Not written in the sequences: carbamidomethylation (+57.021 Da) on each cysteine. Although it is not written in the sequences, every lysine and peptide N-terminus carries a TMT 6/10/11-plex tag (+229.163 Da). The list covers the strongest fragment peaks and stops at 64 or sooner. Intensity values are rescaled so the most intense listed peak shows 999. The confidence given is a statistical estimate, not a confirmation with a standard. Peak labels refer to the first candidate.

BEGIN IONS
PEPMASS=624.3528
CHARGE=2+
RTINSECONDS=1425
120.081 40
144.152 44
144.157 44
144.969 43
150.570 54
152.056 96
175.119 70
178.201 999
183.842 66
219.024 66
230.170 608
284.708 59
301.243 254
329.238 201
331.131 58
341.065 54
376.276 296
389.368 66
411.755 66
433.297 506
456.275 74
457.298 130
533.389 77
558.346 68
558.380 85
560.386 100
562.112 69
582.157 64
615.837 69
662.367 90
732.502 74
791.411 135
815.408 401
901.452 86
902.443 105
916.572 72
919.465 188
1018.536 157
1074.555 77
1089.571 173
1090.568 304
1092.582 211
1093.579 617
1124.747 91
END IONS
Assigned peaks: [(230.170, "whole tag"), (433.297, "y2"), (815.408, "b5"), (376.276, "y1"), (301.243, "a1"), (329.238, "b1"), (919.465, "y6"), (791.411, "y5"), (457.298, "b2"), (902.443, "y6-NH3"), (662.367, "y4"), (901.452, "y6-H2O"), (615.837, "parent-NH3^2+"), (558.346, "a3")]
Peptide matches:
#1 VQENDGK [98%]
Elemental formula: C47[13C]8H92N12[15N]2O18
Theoretical neutral mass: 1246.6923 Da
Backbone bonds with an ion: 5 of 6
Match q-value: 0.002
Source protein: Tyrosine-protein kinase Fer (Fer, P70451)
Order not shown by the fragments: N4-D5

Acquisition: Sample source (organism): Mus musculus. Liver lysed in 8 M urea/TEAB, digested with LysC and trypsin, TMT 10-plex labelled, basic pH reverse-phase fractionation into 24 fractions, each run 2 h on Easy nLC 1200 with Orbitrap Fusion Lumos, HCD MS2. Recorded for this sample: run type: fraction series; material: liver; genotype: Hlcs floxed; time: 24 h fasted; tmt mix: eGFP-injected control and iCre-injected Hlcs liver knockout; fraction: 20. For digestion, trypsin was used. Instrument = Orbitrap Fusion Lumos; fragmentation = HCD.